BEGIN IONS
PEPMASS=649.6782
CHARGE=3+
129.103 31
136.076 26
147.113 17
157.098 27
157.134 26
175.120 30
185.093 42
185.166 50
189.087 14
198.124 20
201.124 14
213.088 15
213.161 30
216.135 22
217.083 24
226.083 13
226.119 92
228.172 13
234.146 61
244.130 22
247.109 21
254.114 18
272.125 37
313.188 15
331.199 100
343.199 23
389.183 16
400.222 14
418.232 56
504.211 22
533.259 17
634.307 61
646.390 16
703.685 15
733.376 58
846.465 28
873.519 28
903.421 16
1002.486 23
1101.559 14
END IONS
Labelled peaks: {"147.113": "y1", "234.146": "y2", "331.199": "y3", "418.232": "y4", "533.259": "y5", "634.307": "y6", "733.376": "y7", "846.465": "y8", "228.172": "b2", "343.199": "b3", "903.421": "b8", "1002.486": "b9", "1101.559": "b10", "129.103": "y1-H2O", "216.135": "y2-H2O", "313.188": "y3-H2O", "157.098": "y3-H2O 2+", "400.222": "y4-H2O", "185.093": "int(SP)", "185.166": "int(VI-CO)", "189.087": "int(TD-CO)", "198.124": "int(PQ-CO)", "201.124": "int(VT)", "213.088": "int(DP)", "213.161": "int(VI)", "217.083": "int(TD)", "226.119": "int(PQ)", "244.130": "int(KD)", "272.125": "int(DGV)", "389.183": "int(PQY)", "504.211": "int(DPQY)", "136.076": "imm(Y)"}
Candidate: VKDPQYDGVVIVTDSPSK
Reliability: 99%
Runners-up: none close
Formula: C86H139N21O30
Mass error: +6.7 ppm
Backbone bonds with an ion: 12 of 17
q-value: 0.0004

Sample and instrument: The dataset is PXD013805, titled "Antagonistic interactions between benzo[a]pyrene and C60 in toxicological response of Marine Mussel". The sample derives from Mytilus galloprovincialis. Recorded for this sample: material: digestive gland. The proteins were cleaved with trypsin. Spectra were acquired on LTQ Orbitrap Velos.